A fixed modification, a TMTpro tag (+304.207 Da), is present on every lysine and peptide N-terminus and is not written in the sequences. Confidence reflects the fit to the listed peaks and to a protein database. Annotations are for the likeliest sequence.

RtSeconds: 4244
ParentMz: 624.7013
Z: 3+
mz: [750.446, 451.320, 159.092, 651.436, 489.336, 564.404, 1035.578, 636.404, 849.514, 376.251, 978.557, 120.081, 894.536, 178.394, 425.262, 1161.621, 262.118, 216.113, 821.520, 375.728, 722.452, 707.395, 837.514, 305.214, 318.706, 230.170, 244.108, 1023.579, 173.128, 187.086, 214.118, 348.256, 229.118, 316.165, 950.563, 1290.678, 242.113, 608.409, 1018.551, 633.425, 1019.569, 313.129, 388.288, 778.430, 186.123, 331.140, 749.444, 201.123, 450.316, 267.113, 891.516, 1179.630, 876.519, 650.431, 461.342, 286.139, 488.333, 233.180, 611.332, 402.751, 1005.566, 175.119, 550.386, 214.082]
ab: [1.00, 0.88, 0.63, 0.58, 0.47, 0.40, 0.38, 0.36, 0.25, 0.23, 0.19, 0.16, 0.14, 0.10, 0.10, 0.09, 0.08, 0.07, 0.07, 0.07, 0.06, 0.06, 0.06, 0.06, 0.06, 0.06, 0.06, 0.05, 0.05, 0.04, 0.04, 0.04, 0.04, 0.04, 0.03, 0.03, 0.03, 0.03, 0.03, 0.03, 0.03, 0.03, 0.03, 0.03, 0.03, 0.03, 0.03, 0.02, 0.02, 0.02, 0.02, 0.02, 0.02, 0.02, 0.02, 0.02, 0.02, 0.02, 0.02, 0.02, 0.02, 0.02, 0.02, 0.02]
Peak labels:
ion	m/z
b4	750.45
y1	451.32
imm. W	159.09
y3	651.44
b2	489.34
y2	564.40
b7	1035.58
b3	636.40
b5	849.51
b1	376.25
b6	978.56
imm. F	120.08
y5	894.54
internal-FN	262.12
internal-GW-CO	216.11
a5	821.52
a4	722.45
y4	837.51
whole tag	305.21
internal-GW	244.11
y6	1023.58
internal-SI-CO	173.13
internal-NV	214.12
a1	348.26
internal-VE	229.12
a6	950.56
b9-H2O	1290.68
a3	608.41
b7-NH3	1018.55
y3-H2O	633.43
internal-GWS-H2O	313.13
internal-NV-CO	186.12
internal-GWS	331.14
internal-SI	201.12
y5-H2O	876.52
a2	461.34
internal-VEG	286.14
y6-H2O	1005.57
Proposed sequence: ALFNVEGWSIK
Assignment confidence: 0.99
Modified residues: only the fixed ones
Elemental formula: C76[13C]14H140N16[15N]4O22
Monoisotopic mass: 1871.0802 Da
Precursor error: +1.0 ppm
Source protein: 25S rRNA (adenine(645)-N(1))-methyltransferase (RRP8, P38961)
Protein positions: 2-12
Measured neutral mass: 1871.082 Da

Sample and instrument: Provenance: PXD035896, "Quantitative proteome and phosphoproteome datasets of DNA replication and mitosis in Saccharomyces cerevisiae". The sample originates from Saccharomyces cerevisiae. Cells harvested by centrifugation, rinsed with 20% TCA, digested, TMT-labelled and multiplexed; proteome and phosphopeptide-enriched fractions analysed on Orbitrap Fusion Lumos and Orbitrap Eclipse. Sample conditions: strain: W303; material: cells; genotype: wild type; medium: YEPD (yeast extract, peptone, glucose); method: TMT isobaric labelling. The sample was digested using trypsin. Fragmentation: HCD.